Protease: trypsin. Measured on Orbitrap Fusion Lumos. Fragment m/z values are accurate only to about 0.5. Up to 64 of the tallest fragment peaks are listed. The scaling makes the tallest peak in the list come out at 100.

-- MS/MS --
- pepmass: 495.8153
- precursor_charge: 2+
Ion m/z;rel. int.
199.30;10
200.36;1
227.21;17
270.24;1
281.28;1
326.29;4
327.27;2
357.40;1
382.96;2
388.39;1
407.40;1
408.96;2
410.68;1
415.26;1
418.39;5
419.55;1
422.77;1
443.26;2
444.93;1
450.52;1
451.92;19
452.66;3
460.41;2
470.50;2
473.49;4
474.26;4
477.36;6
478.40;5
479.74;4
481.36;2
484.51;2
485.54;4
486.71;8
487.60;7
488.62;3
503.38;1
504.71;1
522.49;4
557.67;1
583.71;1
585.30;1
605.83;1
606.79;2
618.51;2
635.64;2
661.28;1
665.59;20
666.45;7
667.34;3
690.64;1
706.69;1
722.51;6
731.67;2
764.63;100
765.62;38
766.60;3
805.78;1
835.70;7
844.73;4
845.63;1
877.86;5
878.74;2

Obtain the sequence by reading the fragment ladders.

The neutral mass calculated from the precursor m/z 495.8153 and charge 2+ is 989.616 Da.

y ladder from the C-terminus, baseline water + proton = 19.018:
y(n) 665.59: +646.57 = an unread stretch
y(n) 764.63: +99.04 = V
y(n) 877.86: +113.23 = L/I
Beyond the last y ion, up to the whole peptide (MH+): 112.76 = L/I

b series, N-terminal residue first, counted from a proton (1.007):
b2 227.21: +226.20 = a gap that may be E + P, or L/I + L/I (this step gives no order)
b3 326.29: +99.08 = V
b(n) 731.67: +405.38 = an unread stretch
b(n) 844.73: +113.06 = L/I
Taking water and the last b ion from MH+ leaves 127.88 = K/Q

These singly charged ions give only part of the sequence: LLV[405.38]L(K/Q). L stands for leucine or isoleucine, which have the same mass.

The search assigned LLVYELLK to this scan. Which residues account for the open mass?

Gap 405.38 -> YEL (405.190)
Peptide mass: 989.616 Da (calculated).

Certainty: probable
Peak annotations:
764.63	y6+
765.62	y6+ iso1
665.59	y5+
227.21	b2+
199.30	a2+
486.71	parent-H2O++
666.45	y5+ iso1
877.86	y7+
844.73	b7+
485.54	y4-NH3+
326.29	b3+
731.67	b6+
484.51	y4-H2O+
878.74	y7+ iso1
845.63	b7+ iso1